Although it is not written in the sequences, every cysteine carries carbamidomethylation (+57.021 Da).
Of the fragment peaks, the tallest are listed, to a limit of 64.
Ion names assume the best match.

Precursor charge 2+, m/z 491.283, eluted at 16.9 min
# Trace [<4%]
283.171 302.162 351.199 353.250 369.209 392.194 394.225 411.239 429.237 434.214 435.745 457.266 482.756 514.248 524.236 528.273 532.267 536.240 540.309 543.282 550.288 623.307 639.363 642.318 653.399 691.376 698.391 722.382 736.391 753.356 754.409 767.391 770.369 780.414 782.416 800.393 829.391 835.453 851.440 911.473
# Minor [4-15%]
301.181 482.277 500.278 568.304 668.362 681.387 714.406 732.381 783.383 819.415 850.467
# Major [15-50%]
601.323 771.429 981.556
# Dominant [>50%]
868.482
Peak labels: 301.18 [y3], 429.24 [y4], 500.28 [y5], 601.32 [y6], 714.41 [y7], 771.43 [y8], 868.48 [y9], 681.39 [b7], 835.45 [b9], 754.41 [y8-NH3], 850.47 [y9-H2O], 482.28 [prec-H2O^2], 369.21 [int(PGLT)], 568.30 [int(PGLTAQ)]
Putative IDs:
- IPGLTAQPGK 99%
Mods: none
Calculated monoisotopic mass: 980.5655 Da
Protein: NADH-cytochrome b5 reductase (PDIGIT_LOCUS12754, A0A9W4UMU0)
Protein positions: 71-80
Taxon: Periconia digitata

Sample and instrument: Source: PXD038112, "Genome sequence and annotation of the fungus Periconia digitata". The sample comes from Periconia digitata. Experimental condition: strain: Y3 (CNCM I-4278); material: mycelium. Proteins were digested with trypsin. The spectra were recorded on timsTOF Pro.